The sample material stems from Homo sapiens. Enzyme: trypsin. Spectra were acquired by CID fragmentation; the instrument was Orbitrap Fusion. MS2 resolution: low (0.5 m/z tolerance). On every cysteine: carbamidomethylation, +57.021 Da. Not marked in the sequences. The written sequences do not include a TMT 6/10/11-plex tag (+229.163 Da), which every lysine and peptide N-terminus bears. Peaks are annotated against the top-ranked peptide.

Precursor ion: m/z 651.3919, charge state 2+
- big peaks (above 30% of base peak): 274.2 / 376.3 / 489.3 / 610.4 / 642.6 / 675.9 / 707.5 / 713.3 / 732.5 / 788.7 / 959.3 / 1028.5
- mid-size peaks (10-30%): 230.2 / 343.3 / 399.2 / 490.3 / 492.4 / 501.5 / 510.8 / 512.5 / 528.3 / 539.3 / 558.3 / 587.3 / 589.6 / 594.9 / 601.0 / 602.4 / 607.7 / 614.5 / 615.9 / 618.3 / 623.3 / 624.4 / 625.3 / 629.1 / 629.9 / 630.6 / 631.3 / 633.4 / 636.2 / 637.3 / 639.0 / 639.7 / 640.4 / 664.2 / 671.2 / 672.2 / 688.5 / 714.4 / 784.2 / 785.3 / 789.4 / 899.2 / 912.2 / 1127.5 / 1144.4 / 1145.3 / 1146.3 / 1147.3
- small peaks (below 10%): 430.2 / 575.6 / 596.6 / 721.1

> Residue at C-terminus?
It is arginine (R).

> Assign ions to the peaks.
ion	m/z
y2 +VR	274.2
y8	959.3
b1 +L	343.3
b2 +S	430.2
b4 +AL	614.5
b5 +V	713.3
b7 +WE	1028.5
b8 +V	1127.5
precursor-H2O²⁺	642.6
b5 13C	714.4

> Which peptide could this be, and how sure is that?
1. LSALVWEVR: 0.99

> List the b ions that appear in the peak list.
b1, b2, b4, b5, b7 and b8.

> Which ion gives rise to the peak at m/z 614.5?
The annotation at m/z 614.5 is b4, which stands for the first 4 residues (LSAL), charge 1+.

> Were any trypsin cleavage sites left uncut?
There are none.

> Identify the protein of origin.
Bromodomain and WD repeat-containing protein 1 (BRWD1, Q9NSI6), residues 1222 to 1230.